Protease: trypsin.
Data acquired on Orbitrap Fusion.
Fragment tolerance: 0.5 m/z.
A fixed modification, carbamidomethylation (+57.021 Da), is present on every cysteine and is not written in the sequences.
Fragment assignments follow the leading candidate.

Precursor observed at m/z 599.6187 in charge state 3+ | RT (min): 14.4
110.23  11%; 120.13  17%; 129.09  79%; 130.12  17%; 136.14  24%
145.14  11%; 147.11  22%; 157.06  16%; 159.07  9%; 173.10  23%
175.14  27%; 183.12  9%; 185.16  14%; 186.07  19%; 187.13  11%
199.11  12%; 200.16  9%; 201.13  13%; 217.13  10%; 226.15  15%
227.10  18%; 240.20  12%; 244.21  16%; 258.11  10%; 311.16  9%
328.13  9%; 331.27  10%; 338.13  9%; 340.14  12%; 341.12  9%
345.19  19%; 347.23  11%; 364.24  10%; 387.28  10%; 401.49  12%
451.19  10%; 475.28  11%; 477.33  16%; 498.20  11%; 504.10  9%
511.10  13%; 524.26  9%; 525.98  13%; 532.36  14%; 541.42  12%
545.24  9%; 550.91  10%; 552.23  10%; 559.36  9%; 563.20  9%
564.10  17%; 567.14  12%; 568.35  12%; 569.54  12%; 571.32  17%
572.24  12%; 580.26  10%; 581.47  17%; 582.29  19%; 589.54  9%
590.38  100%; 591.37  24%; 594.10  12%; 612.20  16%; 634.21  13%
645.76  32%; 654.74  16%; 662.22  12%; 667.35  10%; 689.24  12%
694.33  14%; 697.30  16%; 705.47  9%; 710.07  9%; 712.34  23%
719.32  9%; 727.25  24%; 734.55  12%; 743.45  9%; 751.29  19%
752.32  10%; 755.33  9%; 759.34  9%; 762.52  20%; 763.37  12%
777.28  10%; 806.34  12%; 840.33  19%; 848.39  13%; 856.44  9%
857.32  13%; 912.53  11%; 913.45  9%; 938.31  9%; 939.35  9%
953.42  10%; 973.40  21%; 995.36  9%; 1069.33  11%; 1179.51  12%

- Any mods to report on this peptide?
  No, none to report.

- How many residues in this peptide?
  Residue count: 17.

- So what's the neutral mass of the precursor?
  1795.834 Da, i.e. (m/z − 1.00728) × 3.

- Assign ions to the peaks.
  175.14 (y1); 347.23 (y3); 475.28 (y4); 727.25 (y6); 840.33 (y7); 953.42 (y8); 477.33 (y8++); 1179.51 (y10); 590.38 (y10++); 654.74 (y11++); 712.34 (y12++); 806.34 (y14++); 129.09 (b2); 186.07 (b3); 157.06 (y1-H2O); 258.11 (y2-H2O); 645.76 (y11-H2O++); 697.30 (b8-H2O)

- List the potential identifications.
  AGGSTDEPELIDHQATR [99%]

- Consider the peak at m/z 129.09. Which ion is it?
  The signal at m/z 129.09 is annotated b2: the first 2 residues (AG), charge 1+.

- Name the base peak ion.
  For m/z 590.38, the assignment is y10++: the last 10 residues (PELIDHQATR), charge 2+.